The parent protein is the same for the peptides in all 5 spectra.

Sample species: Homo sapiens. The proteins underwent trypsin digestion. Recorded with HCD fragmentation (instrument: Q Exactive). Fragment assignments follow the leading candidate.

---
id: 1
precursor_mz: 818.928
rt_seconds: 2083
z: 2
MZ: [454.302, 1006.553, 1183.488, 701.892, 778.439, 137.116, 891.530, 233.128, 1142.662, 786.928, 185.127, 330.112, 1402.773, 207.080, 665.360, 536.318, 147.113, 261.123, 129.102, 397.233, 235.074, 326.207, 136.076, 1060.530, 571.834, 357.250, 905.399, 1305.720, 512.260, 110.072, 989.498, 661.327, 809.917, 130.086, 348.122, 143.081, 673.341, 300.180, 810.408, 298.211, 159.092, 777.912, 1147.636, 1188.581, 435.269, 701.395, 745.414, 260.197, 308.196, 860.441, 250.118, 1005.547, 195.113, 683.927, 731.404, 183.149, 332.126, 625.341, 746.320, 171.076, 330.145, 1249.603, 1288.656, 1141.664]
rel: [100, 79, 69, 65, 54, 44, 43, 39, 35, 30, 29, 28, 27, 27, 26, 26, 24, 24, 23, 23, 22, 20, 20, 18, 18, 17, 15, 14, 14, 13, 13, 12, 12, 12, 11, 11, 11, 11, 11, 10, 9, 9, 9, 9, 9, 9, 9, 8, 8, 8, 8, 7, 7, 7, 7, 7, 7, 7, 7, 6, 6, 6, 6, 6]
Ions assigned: 110.072 imm(H); 136.076 imm(Y); 171.076 b2-64; 185.127 y1; 207.080 a2; 233.128 internal PY-28; 235.074 b2; 261.123 internal PY; 298.211 y2; 300.180 internal YK(+8.01); 332.126 b3; 397.233 internal PYK(+8.01); 435.269 y3; 512.260 internal PYK(+8.01)D; 536.318 y4; 571.834 y9^2; 625.341 internal PYK(+8.01)DI; 661.327 b11-18^2; 665.360 y5; 701.892 y11^2; 745.414 y12^2; 746.320 b6; 778.439 y6; 786.928 precursor-64^2; 809.917 precursor-18^2; 810.408 precursor-17^2; 891.530 y7; 1006.553 y8; 1142.662 y9; 1305.720 y10; 1402.773 y11
Likeliest peptide: M(+15.99)SPYK(+8.01)DILETHLR(+10.01)
Probability correct: 0.99

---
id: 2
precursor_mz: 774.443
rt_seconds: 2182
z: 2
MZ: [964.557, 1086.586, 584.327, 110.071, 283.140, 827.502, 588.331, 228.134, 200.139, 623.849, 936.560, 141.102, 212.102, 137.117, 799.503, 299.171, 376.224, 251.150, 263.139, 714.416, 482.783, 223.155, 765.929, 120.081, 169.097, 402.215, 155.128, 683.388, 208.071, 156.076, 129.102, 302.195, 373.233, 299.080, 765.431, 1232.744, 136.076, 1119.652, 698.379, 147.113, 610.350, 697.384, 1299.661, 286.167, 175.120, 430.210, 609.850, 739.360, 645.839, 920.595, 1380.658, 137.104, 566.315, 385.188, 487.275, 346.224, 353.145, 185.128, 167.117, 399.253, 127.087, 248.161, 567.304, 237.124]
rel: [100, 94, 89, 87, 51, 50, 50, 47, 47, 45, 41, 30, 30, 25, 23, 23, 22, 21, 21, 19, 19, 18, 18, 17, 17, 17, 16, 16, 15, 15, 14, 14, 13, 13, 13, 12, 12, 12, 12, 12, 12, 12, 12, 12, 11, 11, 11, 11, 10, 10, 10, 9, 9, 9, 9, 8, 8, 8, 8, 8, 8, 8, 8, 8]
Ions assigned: 110.071 imm(H); 120.081 imm(F); 136.076 imm(Y); 137.117 y1-18; 155.128 y1; 185.128 internal LA; 212.102 internal PN; 223.155 internal LH-28; 251.150 internal LH; 283.140 internal PNA; 302.195 y2; 373.233 y3; 430.210 internal PNAF; 482.783 b8^2; 487.275 y4; 567.304 y5-17; 584.327 y5; 588.331 b10^2; 623.849 b11^2; 697.384 b12^2; 714.416 b6; 765.431 precursor-18^2; 765.929 precursor-17^2; 799.503 a7; 827.502 b7; 936.560 a8; 964.557 b8
Likeliest peptide: R(+10.01)LYSLALHPNAFK(+8.01)
Probability correct: 0.99

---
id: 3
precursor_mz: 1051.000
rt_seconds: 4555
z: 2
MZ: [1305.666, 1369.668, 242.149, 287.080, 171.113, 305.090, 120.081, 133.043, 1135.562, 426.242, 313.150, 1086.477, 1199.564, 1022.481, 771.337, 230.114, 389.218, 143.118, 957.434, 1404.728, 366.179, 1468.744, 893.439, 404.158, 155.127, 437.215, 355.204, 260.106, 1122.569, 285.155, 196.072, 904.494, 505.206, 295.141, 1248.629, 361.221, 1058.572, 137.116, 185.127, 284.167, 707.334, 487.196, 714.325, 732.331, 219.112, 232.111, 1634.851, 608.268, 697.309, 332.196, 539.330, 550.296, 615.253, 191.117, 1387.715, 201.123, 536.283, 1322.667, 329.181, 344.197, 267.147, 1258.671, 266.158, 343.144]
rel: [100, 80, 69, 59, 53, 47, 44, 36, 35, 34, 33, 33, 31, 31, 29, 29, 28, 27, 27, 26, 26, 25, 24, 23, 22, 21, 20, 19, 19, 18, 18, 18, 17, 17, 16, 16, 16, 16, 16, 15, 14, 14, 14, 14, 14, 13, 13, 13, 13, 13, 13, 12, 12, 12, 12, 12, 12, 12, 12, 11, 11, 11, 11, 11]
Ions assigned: 120.081 imm(F); 133.043 imm(C(cam)); 185.127 y1; 285.155 internal QVG; 287.080 b3-18; 305.090 b3; 329.181 internal VTQ; 332.196 y2; 404.158 b4; 487.196 b5-18; 505.206 b5; 608.268 y4; 615.253 b6-18; 707.334 y5-64; 714.325 b7-18; 732.331 b7; 771.337 y5; 893.439 y7-64; 957.434 y7; 1022.481 y17^2; 1086.477 y8; 1135.562 y9-64; 1199.564 y9; 1305.666 y11-64; 1369.668 y11; 1404.728 y12-64; 1468.744 y12
Likeliest peptide: GSC(+57.02)VTQVGLLESVYEM(+15.99)FR(+10.01)
Probability correct: 0.99

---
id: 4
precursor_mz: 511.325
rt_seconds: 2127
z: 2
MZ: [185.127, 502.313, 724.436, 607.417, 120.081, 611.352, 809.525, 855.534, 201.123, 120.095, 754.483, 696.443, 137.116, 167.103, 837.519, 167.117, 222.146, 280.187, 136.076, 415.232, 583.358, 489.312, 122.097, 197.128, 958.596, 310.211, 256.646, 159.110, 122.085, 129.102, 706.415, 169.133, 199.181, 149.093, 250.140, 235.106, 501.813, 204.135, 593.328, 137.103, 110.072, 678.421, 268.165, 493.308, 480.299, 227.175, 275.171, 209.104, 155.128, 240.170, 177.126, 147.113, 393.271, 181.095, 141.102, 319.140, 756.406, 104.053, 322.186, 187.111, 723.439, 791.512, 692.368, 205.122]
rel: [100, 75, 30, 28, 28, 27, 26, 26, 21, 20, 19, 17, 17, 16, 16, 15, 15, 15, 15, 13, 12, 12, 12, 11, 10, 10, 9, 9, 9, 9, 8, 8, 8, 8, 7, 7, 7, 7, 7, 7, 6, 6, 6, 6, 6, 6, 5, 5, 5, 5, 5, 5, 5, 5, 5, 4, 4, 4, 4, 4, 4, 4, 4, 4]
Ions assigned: 120.081 imm(F); 167.117 y1-18; 169.133 internal PV-28; 185.127 y1; 197.128 internal PV; 199.181 internal LL-28; 227.175 internal LL; 240.170 a2; 256.646 b4^2; 268.165 b2; 310.211 internal PVL; 415.232 b3; 502.313 precursor-18^2; 583.358 a5; 607.417 y5; 611.352 b5; 696.443 a6; 724.436 b6; 754.483 y6; 809.525 a7; 837.519 b7; 855.534 y7
Likeliest peptide: R(+10.01)TFPVLLR(+10.01)
Probability correct: 0.99

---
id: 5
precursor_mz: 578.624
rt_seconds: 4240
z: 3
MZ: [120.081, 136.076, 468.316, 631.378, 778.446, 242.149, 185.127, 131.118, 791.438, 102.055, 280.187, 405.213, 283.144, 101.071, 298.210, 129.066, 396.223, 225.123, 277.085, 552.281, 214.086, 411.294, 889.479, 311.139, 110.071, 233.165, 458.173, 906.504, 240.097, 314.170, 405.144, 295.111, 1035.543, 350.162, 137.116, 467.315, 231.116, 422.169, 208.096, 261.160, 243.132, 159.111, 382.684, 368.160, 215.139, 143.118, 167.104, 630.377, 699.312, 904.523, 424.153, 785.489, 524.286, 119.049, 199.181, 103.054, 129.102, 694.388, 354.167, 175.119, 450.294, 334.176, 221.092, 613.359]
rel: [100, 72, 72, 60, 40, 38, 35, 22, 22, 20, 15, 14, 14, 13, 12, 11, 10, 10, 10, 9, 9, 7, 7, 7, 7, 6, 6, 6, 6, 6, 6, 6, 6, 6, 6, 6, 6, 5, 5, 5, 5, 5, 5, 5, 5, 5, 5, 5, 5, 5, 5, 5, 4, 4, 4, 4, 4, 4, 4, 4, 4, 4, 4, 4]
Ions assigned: 101.071 imm(Q); 102.055 imm(E); 120.081 imm(F); 136.076 imm(Y); 185.127 y1; 221.092 internal YG; 225.123 b2-17; 242.149 b2; 277.085 internal M(+15.99)E; 283.144 internal YF-28; 295.111 internal FM(+15.99); 298.210 y2; 311.139 internal YF; 334.176 internal YGI; 368.160 internal FYG; 405.144 internal M(+15.99)EQ; 405.213 b3; 411.294 y3; 424.153 internal FM(+15.99)E; 458.173 internal YFM(+15.99); 468.316 y4; 524.286 a4; 552.281 b4; 631.378 y5; 699.312 b5; 778.446 y6; 889.479 y7-17; 906.504 y7; 1035.543 y8
Likeliest peptide: LQYFM(+15.99)EQFYGIIR(+10.01)
Probability correct: 0.99

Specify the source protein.
DNA-dependent protein kinase catalytic subunit (PRKDC, P78527).